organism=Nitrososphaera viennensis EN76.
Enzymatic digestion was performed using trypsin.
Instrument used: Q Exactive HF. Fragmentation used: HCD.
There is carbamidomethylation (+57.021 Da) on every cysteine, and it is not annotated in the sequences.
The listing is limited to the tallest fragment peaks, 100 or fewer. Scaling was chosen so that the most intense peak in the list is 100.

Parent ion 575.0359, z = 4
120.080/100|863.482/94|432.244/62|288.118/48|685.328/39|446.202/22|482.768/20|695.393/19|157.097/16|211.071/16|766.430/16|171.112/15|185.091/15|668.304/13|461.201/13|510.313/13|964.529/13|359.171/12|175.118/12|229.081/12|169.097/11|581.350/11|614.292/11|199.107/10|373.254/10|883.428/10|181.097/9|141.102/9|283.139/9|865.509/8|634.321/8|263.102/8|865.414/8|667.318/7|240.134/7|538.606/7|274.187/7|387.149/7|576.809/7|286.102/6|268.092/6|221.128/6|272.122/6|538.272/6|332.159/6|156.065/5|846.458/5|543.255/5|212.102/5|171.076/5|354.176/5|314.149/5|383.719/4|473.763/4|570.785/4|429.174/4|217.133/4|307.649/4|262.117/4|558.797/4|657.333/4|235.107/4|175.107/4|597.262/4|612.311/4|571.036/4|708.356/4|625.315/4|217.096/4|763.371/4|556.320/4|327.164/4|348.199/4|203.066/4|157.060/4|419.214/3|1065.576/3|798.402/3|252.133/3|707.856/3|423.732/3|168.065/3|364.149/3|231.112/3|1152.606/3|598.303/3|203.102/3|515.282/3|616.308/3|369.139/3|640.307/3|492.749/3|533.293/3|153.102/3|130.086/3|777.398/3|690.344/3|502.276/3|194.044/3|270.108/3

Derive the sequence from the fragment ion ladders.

The precursor ion (m/z 575.0359, charge 4+) has a neutral mass of 2296.114 Da.

The y ladder begins at 19.018 (water plus a proton) and is read from the C-terminus:
y1 175.118: +156.100 = R
y2 274.187: +99.069 = V
y3 373.254: +99.067 = V
y4 510.313: +137.059 = H
y5 581.350: +71.037 = A
y6 695.393: +114.043 = N
y7 766.430: +71.037 = A
y8 863.482: +97.052 = P
y9 964.529: +101.047 = T
y10 1065.576: +101.047 = T
y11 1152.606: +87.030 = S
Subtract the last y ion from the whole peptide (MH+): 1144.52 = a stretch that the mass alone does not identify

Reading the b ions from the N-terminus, with a proton (1.007) as the start:
b2 185.091: +184.084 = a gap that fits P + S (order open)
b3 332.159: +147.068 = F
b4 446.202: +114.043 = N
b5 543.255: +97.053 = P
b6 614.292: +71.037 = A
b7 685.328: +71.036 = A
b9 883.428: +198.100 = a gap that fits P + T (order open)

b 883.428 plus y 1152.606 differs from the neutral mass plus two protons by 262.10 = a gap that fits D + F, or M + M (order open)

Result: {184.084}FNPAA{198.100}{262.10}STTPANAHVVR, incomplete where a mass is shown.

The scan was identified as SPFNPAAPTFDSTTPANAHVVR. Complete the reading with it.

- SP: calculated 184.085, observed 184.084
- PT: calculated 198.100, observed 198.100
- FD: calculated 262.095, observed 262.10
The whole peptide comes to 2296.124 Da, against 2296.114 measured.

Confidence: firm
Fragment assignments: 120.080 -> immonium F; 863.482 -> y8; 432.244 -> y8^2; 685.328 -> b7; 446.202 -> b4; 482.768 -> y9^2; 695.393 -> y6; 157.097 -> a2; 766.430 -> y7; 171.112 -> PT-28 internal; 185.091 -> b2; 668.304 -> b7-17; 461.201 -> PTFD internal; 510.313 -> y4; 964.529 -> y9; 359.171 -> PFN internal; 175.118 -> y1; 169.097 -> PA internal; 581.350 -> y5; 614.292 -> b6; 199.107 -> PT internal; 373.254 -> y3; 883.428 -> b9; 181.097 -> PT-18 internal; 141.102 -> PA-28 internal; 283.139 -> NPA internal; 634.321 -> y12^2; 263.102 -> FD internal; 865.414 -> b9-18; 667.318 -> b7-18; 240.134 -> PAA internal; 538.606 -> y15^3+i; 274.187 -> y2; 576.809 -> y11^2; 538.272 -> y15^3; 332.159 -> b3; 846.458 -> y8-17; 543.255 -> b5; 212.102 -> NP internal; 354.176 -> NPAA internal; 314.149 -> b3-18; 383.719 -> y7^2; 473.763 -> y9-18^2; 570.785 -> parent-17^4; 429.174 -> b4-17; 262.117 -> FN internal; 657.333 -> a7; 235.107 -> FD-28 internal; 175.107 -> TT-28 internal; 597.262 -> b6-17; 571.036 -> parent-17^4+i; 708.356 -> y13^2+i; 625.315 -> y12-18^2; 348.199 -> y6^2; 203.066 -> DS internal; 1065.576 -> y10; 707.856 -> y13^2; 423.732 -> y8-17^2; 364.149 -> TFD internal; 1152.606 -> y11; 203.102 -> TT internal; 533.293 -> y10^2